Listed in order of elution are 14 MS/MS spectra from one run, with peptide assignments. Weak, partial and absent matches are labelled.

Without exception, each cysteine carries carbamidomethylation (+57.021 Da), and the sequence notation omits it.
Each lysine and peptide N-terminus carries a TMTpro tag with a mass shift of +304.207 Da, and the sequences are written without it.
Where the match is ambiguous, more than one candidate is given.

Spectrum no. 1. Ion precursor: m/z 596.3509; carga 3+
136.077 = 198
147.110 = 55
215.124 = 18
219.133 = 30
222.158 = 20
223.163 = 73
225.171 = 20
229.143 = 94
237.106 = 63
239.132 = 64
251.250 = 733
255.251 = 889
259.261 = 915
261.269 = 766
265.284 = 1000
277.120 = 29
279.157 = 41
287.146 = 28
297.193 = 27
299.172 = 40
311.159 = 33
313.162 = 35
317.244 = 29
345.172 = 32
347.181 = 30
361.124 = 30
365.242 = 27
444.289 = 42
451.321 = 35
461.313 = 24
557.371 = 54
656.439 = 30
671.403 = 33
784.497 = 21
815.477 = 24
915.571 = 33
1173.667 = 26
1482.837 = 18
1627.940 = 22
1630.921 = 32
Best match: RIVQNSNGYK (confidence 90%)
Mods: only the fixed ones | Formula: C66[13C]14H133N19[15N]4O22 | Bonds covered: 5 of 9 | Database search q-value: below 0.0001 | Stretches of unproven order: I2-N5, S6-N7
Annotation:
136.077 = 198 = imm. Y
147.110 = 55 = ?
215.124 = 18 = ?
219.133 = 30 = ?
222.158 = 20 = ?
223.163 = 73 = ?
225.171 = 20 = ?
229.143 = 94 = ?
237.106 = 63 = ?
239.132 = 64 = ?
251.250 = 733 = ?
255.251 = 889 = ?
259.261 = 915 = ?
261.269 = 766 = ?
265.284 = 1000 = ?
277.120 = 29 = ?
279.157 = 41 = ?
287.146 = 28 = ?
297.193 = 27 = ?
299.172 = 40 = ?
311.159 = 33 = ?
313.162 = 35 = ?
317.244 = 29 = ?
345.172 = 32 = ?
347.181 = 30 = ?
361.124 = 30 = ?
365.242 = 27 = ?
444.289 = 42 = ?
451.321 = 35 = y1
461.313 = 24 = b1
557.371 = 54 = b2-NH3
656.439 = 30 = b3-NH3
671.403 = 33 = y3
784.497 = 21 = b4-NH3
815.477 = 24 = ?
915.571 = 33 = b5
1173.667 = 26 = b8
1482.837 = 18 = ?
1627.940 = 22 = ?
1630.921 = 32 = ?

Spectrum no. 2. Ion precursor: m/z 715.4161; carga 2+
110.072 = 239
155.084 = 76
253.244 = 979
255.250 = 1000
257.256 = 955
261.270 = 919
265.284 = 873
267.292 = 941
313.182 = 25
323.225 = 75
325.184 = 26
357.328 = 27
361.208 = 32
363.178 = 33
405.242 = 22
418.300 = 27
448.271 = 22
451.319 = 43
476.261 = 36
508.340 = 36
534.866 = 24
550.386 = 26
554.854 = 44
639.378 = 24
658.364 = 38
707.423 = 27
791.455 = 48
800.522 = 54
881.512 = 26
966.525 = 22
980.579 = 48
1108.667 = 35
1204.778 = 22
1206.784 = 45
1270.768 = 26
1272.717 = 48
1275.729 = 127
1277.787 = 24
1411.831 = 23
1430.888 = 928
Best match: LSNTAMGK (confidence 90%)
Mods: only the fixed ones | Formula: C49[13C]14H110N12[15N]4O18S | Bonds covered: 4 of 7 | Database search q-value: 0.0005 | Stretches of unproven order: S2-A5
Annotation:
110.072 = 239 = ?
155.084 = 76 = ?
253.244 = 979 = ?
255.250 = 1000 = ?
257.256 = 955 = ?
261.270 = 919 = ?
265.284 = 873 = ?
267.292 = 941 = ?
313.182 = 25 = ?
323.225 = 75 = ?
325.184 = 26 = ?
357.328 = 27 = ?
361.208 = 32 = ?
363.178 = 33 = ?
405.242 = 22 = ?
418.300 = 27 = b1
448.271 = 22 = ?
451.319 = 43 = y1
476.261 = 36 = ?
508.340 = 36 = y2
534.866 = 24 = ?
550.386 = 26 = ?
554.854 = 44 = ?
639.378 = 24 = y3
658.364 = 38 = ?
707.423 = 27 = ?
791.455 = 48 = b5
800.522 = 54 = ?
881.512 = 26 = ?
966.525 = 22 = ?
980.579 = 48 = ?
1108.667 = 35 = ?
1204.778 = 22 = ?
1206.784 = 45 = ?
1270.768 = 26 = ?
1272.717 = 48 = ?
1275.729 = 127 = ?
1277.787 = 24 = ?
1411.831 = 23 = ?
1430.888 = 928 = ?

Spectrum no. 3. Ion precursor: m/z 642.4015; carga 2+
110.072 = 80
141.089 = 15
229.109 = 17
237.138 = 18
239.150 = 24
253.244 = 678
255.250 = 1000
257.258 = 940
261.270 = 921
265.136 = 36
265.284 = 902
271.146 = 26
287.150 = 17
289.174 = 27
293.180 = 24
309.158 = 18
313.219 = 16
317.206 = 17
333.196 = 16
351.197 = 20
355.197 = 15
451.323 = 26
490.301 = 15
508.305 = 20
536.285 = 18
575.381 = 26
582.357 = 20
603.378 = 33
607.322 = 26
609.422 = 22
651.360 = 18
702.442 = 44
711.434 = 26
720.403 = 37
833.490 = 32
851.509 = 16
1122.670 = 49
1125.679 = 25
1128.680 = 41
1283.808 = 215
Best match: GAGLVMK (confidence 90%)
Mods: only the fixed ones | Formula: C45[13C]14H104N10[15N]4O14S | Bonds covered: 4 of 6 | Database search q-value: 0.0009 | Stretches of unproven order: G1-G3
Annotation:
110.072 = 80 = ?
141.089 = 15 = ?
229.109 = 17 = ?
237.138 = 18 = ?
239.150 = 24 = ?
253.244 = 678 = ?
255.250 = 1000 = ?
257.258 = 940 = ?
261.270 = 921 = ?
265.136 = 36 = ?
265.284 = 902 = ?
271.146 = 26 = ?
287.150 = 17 = ?
289.174 = 27 = ?
293.180 = 24 = ?
309.158 = 18 = ?
313.219 = 16 = ?
317.206 = 17 = ?
333.196 = 16 = ?
351.197 = 20 = ?
355.197 = 15 = ?
451.323 = 26 = y1
490.301 = 15 = b3
508.305 = 20 = ?
536.285 = 18 = ?
575.381 = 26 = a4
582.357 = 20 = y2
603.378 = 33 = b4
607.322 = 26 = ?
609.422 = 22 = ?
651.360 = 18 = ?
702.442 = 44 = b5
711.434 = 26 = ?
720.403 = 37 = ?
833.490 = 32 = b6
851.509 = 16 = ?
1122.670 = 49 = ?
1125.679 = 25 = ?
1128.680 = 41 = ?
1283.808 = 215 = parent

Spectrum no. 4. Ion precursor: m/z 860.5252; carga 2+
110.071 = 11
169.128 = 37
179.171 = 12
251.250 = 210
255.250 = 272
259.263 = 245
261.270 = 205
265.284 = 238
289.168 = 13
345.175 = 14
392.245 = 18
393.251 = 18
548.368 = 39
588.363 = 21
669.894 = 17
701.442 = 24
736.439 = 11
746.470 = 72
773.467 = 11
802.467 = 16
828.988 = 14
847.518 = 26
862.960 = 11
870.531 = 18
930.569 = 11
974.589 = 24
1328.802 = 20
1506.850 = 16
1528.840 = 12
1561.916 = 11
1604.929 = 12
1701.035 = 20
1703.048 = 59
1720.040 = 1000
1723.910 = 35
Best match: SPVLTATPTPK (confidence 90%)
Mods: only the fixed ones | Formula: C66[13C]14H136N14[15N]4O22 | Bonds covered: 6 of 10 | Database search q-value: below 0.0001 | Stretches of unproven order: P2-V3, T5-A6, P8-T9, P10-K11
Annotation:
110.071 = 11 = ?
169.128 = 37 = ?
179.171 = 12 = ?
251.250 = 210 = ?
255.250 = 272 = ?
259.263 = 245 = ?
261.270 = 205 = ?
265.284 = 238 = ?
289.168 = 13 = ?
345.175 = 14 = ?
392.245 = 18 = b1
393.251 = 18 = ?
548.368 = 39 = y2
588.363 = 21 = b3
669.894 = 17 = ?
701.442 = 24 = b4
736.439 = 11 = ?
746.470 = 72 = y4
773.467 = 11 = ?
802.467 = 16 = ?
828.988 = 14 = ?
847.518 = 26 = y5
862.960 = 11 = ?
870.531 = 18 = ?
930.569 = 11 = ?
974.589 = 24 = b7
1328.802 = 20 = y10
1506.850 = 16 = ?
1528.840 = 12 = ?
1561.916 = 11 = ?
1604.929 = 12 = ?
1701.035 = 20 = ?
1703.048 = 59 = ?
1720.040 = 1000 = parent
1723.910 = 35 = ?

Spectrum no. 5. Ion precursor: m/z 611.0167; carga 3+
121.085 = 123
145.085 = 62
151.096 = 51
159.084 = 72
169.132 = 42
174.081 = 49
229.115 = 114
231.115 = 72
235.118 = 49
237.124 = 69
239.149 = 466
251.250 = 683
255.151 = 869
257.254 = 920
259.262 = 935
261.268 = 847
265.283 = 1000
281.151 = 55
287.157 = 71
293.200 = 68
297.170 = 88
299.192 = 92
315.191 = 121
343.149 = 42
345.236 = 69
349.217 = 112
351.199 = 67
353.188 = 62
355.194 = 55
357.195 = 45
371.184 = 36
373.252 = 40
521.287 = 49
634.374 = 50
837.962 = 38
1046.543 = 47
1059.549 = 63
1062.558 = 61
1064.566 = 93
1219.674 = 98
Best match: ESLMQFSKPR (confidence 60%)
Annotation:
121.085 = 123 = ?
145.085 = 62 = ?
151.096 = 51 = ?
159.084 = 72 = ?
169.132 = 42 = ?
174.081 = 49 = ?
229.115 = 114 = ?
231.115 = 72 = ?
235.118 = 49 = ?
237.124 = 69 = ?
239.149 = 466 = ?
251.250 = 683 = ?
255.151 = 869 = ?
257.254 = 920 = ?
259.262 = 935 = ?
261.268 = 847 = ?
265.283 = 1000 = ?
281.151 = 55 = ?
287.157 = 71 = ?
293.200 = 68 = ?
297.170 = 88 = ?
299.192 = 92 = ?
315.191 = 121 = ?
343.149 = 42 = ?
345.236 = 69 = ?
349.217 = 112 = ?
351.199 = 67 = ?
353.188 = 62 = ?
355.194 = 55 = ?
357.195 = 45 = ?
371.184 = 36 = ?
373.252 = 40 = ?
521.287 = 49 = b2
634.374 = 50 = b3
837.962 = 38 = ?
1046.543 = 47 = ?
1059.549 = 63 = ?
1062.558 = 61 = ?
1064.566 = 93 = ?
1219.674 = 98 = ?

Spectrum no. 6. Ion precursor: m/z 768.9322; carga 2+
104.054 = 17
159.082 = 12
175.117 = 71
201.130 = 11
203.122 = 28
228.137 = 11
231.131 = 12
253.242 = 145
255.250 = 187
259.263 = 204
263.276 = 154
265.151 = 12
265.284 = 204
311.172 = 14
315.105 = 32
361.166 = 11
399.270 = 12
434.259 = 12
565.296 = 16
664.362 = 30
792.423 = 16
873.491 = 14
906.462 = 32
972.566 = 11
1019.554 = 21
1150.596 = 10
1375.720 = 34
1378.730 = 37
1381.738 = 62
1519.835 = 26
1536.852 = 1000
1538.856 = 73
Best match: EMVQNLMVLR (confidence 90%)
Mods: only the fixed ones | Formula: C60[13C]7H118N16[15N]2O18S2 | Bonds covered: 8 of 9 | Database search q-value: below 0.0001 | Stretches of unproven order: V8-L9
Annotation:
104.054 = 17 = imm. M
159.082 = 12 = ?
175.117 = 71 = y1
201.130 = 11 = ?
203.122 = 28 = ?
228.137 = 11 = ?
231.131 = 12 = ?
253.242 = 145 = ?
255.250 = 187 = ?
259.263 = 204 = ?
263.276 = 154 = ?
265.151 = 12 = ?
265.284 = 204 = ?
311.172 = 14 = ?
315.105 = 32 = ?
361.166 = 11 = ?
399.270 = 12 = ?
434.259 = 12 = b1
565.296 = 16 = b2
664.362 = 30 = b3
792.423 = 16 = b4
873.491 = 14 = y7
906.462 = 32 = b5
972.566 = 11 = y8
1019.554 = 21 = b6
1150.596 = 10 = b7
1375.720 = 34 = ?
1378.730 = 37 = ?
1381.738 = 62 = ?
1519.835 = 26 = ?
1536.852 = 1000 = parent
1538.856 = 73 = ?

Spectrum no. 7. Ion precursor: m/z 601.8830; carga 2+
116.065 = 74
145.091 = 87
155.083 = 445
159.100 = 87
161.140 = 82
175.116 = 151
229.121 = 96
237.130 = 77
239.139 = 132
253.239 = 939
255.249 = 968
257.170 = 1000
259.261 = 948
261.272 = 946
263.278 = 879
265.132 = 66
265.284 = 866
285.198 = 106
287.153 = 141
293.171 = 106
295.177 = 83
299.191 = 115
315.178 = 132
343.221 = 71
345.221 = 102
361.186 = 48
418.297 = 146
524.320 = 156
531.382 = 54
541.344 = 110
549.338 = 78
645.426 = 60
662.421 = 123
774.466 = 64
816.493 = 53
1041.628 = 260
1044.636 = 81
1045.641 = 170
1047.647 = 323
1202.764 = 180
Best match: IMLPGVLR (confidence 90%)
Mods: only the fixed ones | Formula: C49[13C]7H100N12[15N]2O12S | Bonds covered: 5 of 7 | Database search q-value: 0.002 | Stretches of unproven order: P4-G5, V6-L7
Annotation:
116.065 = 74 = ?
145.091 = 87 = ?
155.083 = 445 = ?
159.100 = 87 = ?
161.140 = 82 = ?
175.116 = 151 = y1
229.121 = 96 = ?
237.130 = 77 = ?
239.139 = 132 = ?
253.239 = 939 = ?
255.249 = 968 = ?
257.170 = 1000 = ?
259.261 = 948 = ?
261.272 = 946 = ?
263.278 = 879 = ?
265.132 = 66 = ?
265.284 = 866 = ?
285.198 = 106 = ?
287.153 = 141 = ?
293.171 = 106 = ?
295.177 = 83 = ?
299.191 = 115 = ?
315.178 = 132 = ?
343.221 = 71 = ?
345.221 = 102 = ?
361.186 = 48 = ?
418.297 = 146 = b1
524.320 = 156 = y5-NH3
531.382 = 54 = ?
541.344 = 110 = y5
549.338 = 78 = b2
645.426 = 60 = ?
662.421 = 123 = b3
774.466 = 64 = ?
816.493 = 53 = b5
1041.628 = 260 = ?
1044.636 = 81 = ?
1045.641 = 170 = ?
1047.647 = 323 = ?
1202.764 = 180 = parent

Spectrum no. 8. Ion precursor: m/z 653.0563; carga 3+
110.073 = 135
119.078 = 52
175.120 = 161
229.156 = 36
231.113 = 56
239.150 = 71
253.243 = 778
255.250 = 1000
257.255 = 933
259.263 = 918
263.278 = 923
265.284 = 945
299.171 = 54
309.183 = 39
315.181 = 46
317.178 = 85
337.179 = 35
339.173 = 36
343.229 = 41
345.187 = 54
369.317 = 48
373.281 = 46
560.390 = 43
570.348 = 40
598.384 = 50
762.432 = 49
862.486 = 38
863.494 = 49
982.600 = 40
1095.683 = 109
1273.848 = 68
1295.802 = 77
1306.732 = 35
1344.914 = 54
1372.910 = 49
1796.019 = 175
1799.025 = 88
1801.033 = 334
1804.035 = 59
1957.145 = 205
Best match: KNMLVTILTCR (confidence 90%)
Mods: only the fixed ones | Formula: C73[13C]14H155N19[15N]4O22S2 | Bonds covered: 4 of 10 | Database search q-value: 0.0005 | Stretches of unproven order: K1-M3, V5-T6, I7-C10
Annotation:
110.073 = 135 = ?
119.078 = 52 = ?
175.120 = 161 = y1
229.156 = 36 = ?
231.113 = 56 = ?
239.150 = 71 = ?
253.243 = 778 = ?
255.250 = 1000 = ?
257.255 = 933 = ?
259.263 = 918 = ?
263.278 = 923 = ?
265.284 = 945 = ?
299.171 = 54 = ?
309.183 = 39 = ?
315.181 = 46 = ?
317.178 = 85 = ?
337.179 = 35 = ?
339.173 = 36 = ?
343.229 = 41 = ?
345.187 = 54 = ?
369.317 = 48 = ?
373.281 = 46 = ?
560.390 = 43 = ?
570.348 = 40 = ?
598.384 = 50 = ?
762.432 = 49 = ?
862.486 = 38 = y7
863.494 = 49 = ?
982.600 = 40 = b3
1095.683 = 109 = b4
1273.848 = 68 = ?
1295.802 = 77 = b6
1306.732 = 35 = ?
1344.914 = 54 = ?
1372.910 = 49 = ?
1796.019 = 175 = ?
1799.025 = 88 = ?
1801.033 = 334 = ?
1804.035 = 59 = ?
1957.145 = 205 = ?

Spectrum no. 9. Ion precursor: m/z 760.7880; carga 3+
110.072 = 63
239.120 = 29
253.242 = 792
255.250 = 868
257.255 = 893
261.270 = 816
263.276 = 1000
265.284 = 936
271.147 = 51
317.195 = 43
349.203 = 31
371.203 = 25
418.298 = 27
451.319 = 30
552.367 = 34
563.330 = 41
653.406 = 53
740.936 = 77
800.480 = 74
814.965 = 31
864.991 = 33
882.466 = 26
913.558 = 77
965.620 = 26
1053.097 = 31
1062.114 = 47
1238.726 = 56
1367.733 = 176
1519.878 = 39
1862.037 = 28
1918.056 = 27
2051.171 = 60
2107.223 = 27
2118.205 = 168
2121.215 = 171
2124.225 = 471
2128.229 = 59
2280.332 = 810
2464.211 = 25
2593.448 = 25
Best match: LKDCIELFTTK (confidence 90%)
Mods: only the fixed ones | Formula: C85[13C]21H177N17[15N]6O28S | Bonds covered: 9 of 10 | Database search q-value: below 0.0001 | Stretches of unproven order: K2-D3
Annotation:
110.072 = 63 = ?
239.120 = 29 = ?
253.242 = 792 = ?
255.250 = 868 = ?
257.255 = 893 = ?
261.270 = 816 = ?
263.276 = 1000 = ?
265.284 = 936 = ?
271.147 = 51 = ?
317.195 = 43 = ?
349.203 = 31 = ?
371.203 = 25 = ?
418.298 = 27 = b1
451.319 = 30 = y1
552.367 = 34 = y2
563.330 = 41 = b4(2+)
653.406 = 53 = y3
740.936 = 77 = b7(2+)
800.480 = 74 = y4
814.965 = 31 = ?
864.991 = 33 = b9(2+)
882.466 = 26 = ?
913.558 = 77 = y5
965.620 = 26 = b3
1053.097 = 31 = ?
1062.114 = 47 = ?
1238.726 = 56 = b5
1367.733 = 176 = ?
1519.878 = 39 = ?
1862.037 = 28 = ?
1918.056 = 27 = ?
2051.171 = 60 = ?
2107.223 = 27 = ?
2118.205 = 168 = ?
2121.215 = 171 = ?
2124.225 = 471 = ?
2128.229 = 59 = ?
2280.332 = 810 = parent
2464.211 = 25 = ?
2593.448 = 25 = ?

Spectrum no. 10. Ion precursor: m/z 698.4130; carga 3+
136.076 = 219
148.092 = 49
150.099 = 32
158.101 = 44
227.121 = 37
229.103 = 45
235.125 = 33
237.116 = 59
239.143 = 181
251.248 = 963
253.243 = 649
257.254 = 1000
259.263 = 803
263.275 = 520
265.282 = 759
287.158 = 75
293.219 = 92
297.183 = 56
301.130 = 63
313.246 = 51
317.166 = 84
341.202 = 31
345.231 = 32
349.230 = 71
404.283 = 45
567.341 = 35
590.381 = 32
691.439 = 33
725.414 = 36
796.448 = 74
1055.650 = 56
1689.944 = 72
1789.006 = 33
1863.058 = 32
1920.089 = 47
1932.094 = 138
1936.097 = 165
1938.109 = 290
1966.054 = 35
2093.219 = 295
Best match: VYSAALESFLTKR (confidence 90%)
Mods: only the fixed ones | Formula: C84[13C]14H159N19[15N]4O26 | Bonds covered: 5 of 12 | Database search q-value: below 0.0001 | Stretches of unproven order: S3-A4, L6-E7, S8-R13
Annotation:
136.076 = 219 = imm. Y
148.092 = 49 = ?
150.099 = 32 = ?
158.101 = 44 = ?
227.121 = 37 = ?
229.103 = 45 = ?
235.125 = 33 = ?
237.116 = 59 = ?
239.143 = 181 = ?
251.248 = 963 = ?
253.243 = 649 = ?
257.254 = 1000 = ?
259.263 = 803 = ?
263.275 = 520 = ?
265.282 = 759 = ?
287.158 = 75 = ?
293.219 = 92 = ?
297.183 = 56 = ?
301.130 = 63 = ?
313.246 = 51 = ?
317.166 = 84 = ?
341.202 = 31 = ?
345.231 = 32 = ?
349.230 = 71 = ?
404.283 = 45 = b1
567.341 = 35 = b2
590.381 = 32 = ?
691.439 = 33 = y3-NH3
725.414 = 36 = b4
796.448 = 74 = b5
1055.650 = 56 = y6
1689.944 = 72 = y12
1789.006 = 33 = ?
1863.058 = 32 = ?
1920.089 = 47 = ?
1932.094 = 138 = ?
1936.097 = 165 = ?
1938.109 = 290 = ?
1966.054 = 35 = ?
2093.219 = 295 = parent

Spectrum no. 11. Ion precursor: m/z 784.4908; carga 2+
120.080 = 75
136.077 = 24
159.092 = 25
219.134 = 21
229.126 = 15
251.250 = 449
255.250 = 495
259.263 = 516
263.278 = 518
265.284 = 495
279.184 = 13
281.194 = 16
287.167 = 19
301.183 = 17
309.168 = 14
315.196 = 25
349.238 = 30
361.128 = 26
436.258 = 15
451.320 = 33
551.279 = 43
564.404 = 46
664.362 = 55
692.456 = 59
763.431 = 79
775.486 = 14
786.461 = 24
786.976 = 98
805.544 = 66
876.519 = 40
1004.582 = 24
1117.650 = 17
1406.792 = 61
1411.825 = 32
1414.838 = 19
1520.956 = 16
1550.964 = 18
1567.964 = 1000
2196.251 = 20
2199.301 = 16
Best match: MDLVLQLK (confidence 90%)
Mods: only the fixed ones | Formula: C59[13C]14H128N12[15N]4O18S | Bonds covered: 7 of 7 | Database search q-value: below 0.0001 | Stretches of unproven order: none
Annotation:
120.080 = 75 = ?
136.077 = 24 = ?
159.092 = 25 = ?
219.134 = 21 = ?
229.126 = 15 = ?
251.250 = 449 = ?
255.250 = 495 = ?
259.263 = 516 = ?
263.278 = 518 = ?
265.284 = 495 = ?
279.184 = 13 = ?
281.194 = 16 = ?
287.167 = 19 = ?
301.183 = 17 = ?
309.168 = 14 = ?
315.196 = 25 = ?
349.238 = 30 = ?
361.128 = 26 = ?
436.258 = 15 = b1
451.320 = 33 = y1
551.279 = 43 = b2
564.404 = 46 = y2
664.362 = 55 = b3
692.456 = 59 = y3
763.431 = 79 = b4
775.486 = 14 = parent-H2O(2+)
786.461 = 24 = ?
786.976 = 98 = ?
805.544 = 66 = y4
876.519 = 40 = b5
1004.582 = 24 = b6
1117.650 = 17 = b7
1406.792 = 61 = ?
1411.825 = 32 = ?
1414.838 = 19 = ?
1520.956 = 16 = ?
1550.964 = 18 = ?
1567.964 = 1000 = parent
2196.251 = 20 = ?
2199.301 = 16 = ?

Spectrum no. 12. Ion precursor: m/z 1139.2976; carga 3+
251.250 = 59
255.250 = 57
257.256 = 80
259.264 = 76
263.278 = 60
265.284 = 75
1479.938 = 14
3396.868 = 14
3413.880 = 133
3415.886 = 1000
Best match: SALQSINEWASQTTDGKLPEVTK (confidence 60%)
Annotation:
251.250 = 59 = ?
255.250 = 57 = ?
257.256 = 80 = ?
259.264 = 76 = ?
263.278 = 60 = ?
265.284 = 75 = ?
1479.938 = 14 = y8
3396.868 = 14 = ?
3413.880 = 133 = ?
3415.886 = 1000 = parent

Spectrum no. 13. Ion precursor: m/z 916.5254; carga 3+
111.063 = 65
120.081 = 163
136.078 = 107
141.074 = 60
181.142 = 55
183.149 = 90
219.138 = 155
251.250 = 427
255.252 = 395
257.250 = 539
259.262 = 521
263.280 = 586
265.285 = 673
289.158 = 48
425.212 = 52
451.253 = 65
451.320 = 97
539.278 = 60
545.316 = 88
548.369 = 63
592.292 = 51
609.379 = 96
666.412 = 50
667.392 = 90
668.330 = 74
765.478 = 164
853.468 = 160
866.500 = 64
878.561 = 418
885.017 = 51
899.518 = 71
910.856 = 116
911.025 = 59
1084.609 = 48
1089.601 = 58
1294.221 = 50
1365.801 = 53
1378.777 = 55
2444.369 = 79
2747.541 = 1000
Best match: TFLVIPELAQELHVWTDK (confidence 90%)
Mods: only the fixed ones | Formula: C117[13C]14H205N25[15N]4O34 | Bonds covered: 7 of 17 | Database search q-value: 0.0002 | Stretches of unproven order: T1-L3, P6-L12, H13-V14, T16-D17
Annotation:
111.063 = 65 = ?
120.081 = 163 = imm. F
136.078 = 107 = ?
141.074 = 60 = ?
181.142 = 55 = ?
183.149 = 90 = ?
219.138 = 155 = ?
251.250 = 427 = ?
255.252 = 395 = ?
257.250 = 539 = ?
259.262 = 521 = ?
263.280 = 586 = ?
265.285 = 673 = ?
289.158 = 48 = ?
425.212 = 52 = ?
451.253 = 65 = ?
451.320 = 97 = y1
539.278 = 60 = ?
545.316 = 88 = ?
548.369 = 63 = ?
592.292 = 51 = ?
609.379 = 96 = ?
666.412 = 50 = b3
667.392 = 90 = y3
668.330 = 74 = ?
765.478 = 164 = b4
853.468 = 160 = y4
866.500 = 64 = ?
878.561 = 418 = b5
885.017 = 51 = ?
899.518 = 71 = ?
910.856 = 116 = parent-NH3(3+)
911.025 = 59 = ?
1084.609 = 48 = ?
1089.601 = 58 = y6
1294.221 = 50 = ?
1365.801 = 53 = ?
1378.777 = 55 = ?
2444.369 = 79 = ?
2747.541 = 1000 = parent

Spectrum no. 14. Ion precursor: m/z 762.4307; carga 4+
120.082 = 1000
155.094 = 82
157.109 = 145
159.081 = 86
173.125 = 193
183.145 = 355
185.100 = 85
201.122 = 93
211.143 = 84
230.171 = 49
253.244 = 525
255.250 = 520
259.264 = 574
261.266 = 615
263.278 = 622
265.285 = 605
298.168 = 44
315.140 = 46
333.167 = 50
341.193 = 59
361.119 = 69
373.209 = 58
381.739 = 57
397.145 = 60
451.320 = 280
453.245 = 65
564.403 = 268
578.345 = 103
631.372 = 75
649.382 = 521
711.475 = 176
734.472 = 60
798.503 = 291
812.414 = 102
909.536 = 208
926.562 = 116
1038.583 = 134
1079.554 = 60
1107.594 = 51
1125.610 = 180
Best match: TATALFESPLSATVQDALQSFLK (confidence 90%)
Mods: only the fixed ones | Formula: C126[13C]14H226N28[15N]4O42 | Bonds covered: 10 of 22 | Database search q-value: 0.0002 | Stretches of unproven order: T1-T3, L5-F6, P9-L18
Annotation:
120.082 = 1000 = imm. F
155.094 = 82 = ?
157.109 = 145 = ?
159.081 = 86 = ?
173.125 = 193 = ?
183.145 = 355 = ?
185.100 = 85 = ?
201.122 = 93 = ?
211.143 = 84 = ?
230.171 = 49 = ?
253.244 = 525 = ?
255.250 = 520 = ?
259.264 = 574 = ?
261.266 = 615 = ?
263.278 = 622 = ?
265.285 = 605 = ?
298.168 = 44 = ?
315.140 = 46 = ?
333.167 = 50 = ?
341.193 = 59 = ?
361.119 = 69 = ?
373.209 = 58 = int(LSAT)
381.739 = 57 = ?
397.145 = 60 = ?
451.320 = 280 = y1
453.245 = 65 = ?
564.403 = 268 = y2
578.345 = 103 = b3
631.372 = 75 = b4-H2O
649.382 = 521 = b4
711.475 = 176 = y3
734.472 = 60 = ?
798.503 = 291 = y4
812.414 = 102 = ?
909.536 = 208 = b6
926.562 = 116 = y5
1038.583 = 134 = b7
1079.554 = 60 = ?
1107.594 = 51 = b8-H2O
1125.610 = 180 = b8

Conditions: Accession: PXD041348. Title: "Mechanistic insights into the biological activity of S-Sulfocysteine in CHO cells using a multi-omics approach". Origin (species): Cricetulus griseus. Sample conditions: run type: fraction series; strain: CHO-K1 GS; material: cells; extract: tryptic peptides, high pH reversed-phase fraction; fraction: fraction 4. Protease for the digest: trypsin. The experiment used timsTOF Pro as its mass spectrometer.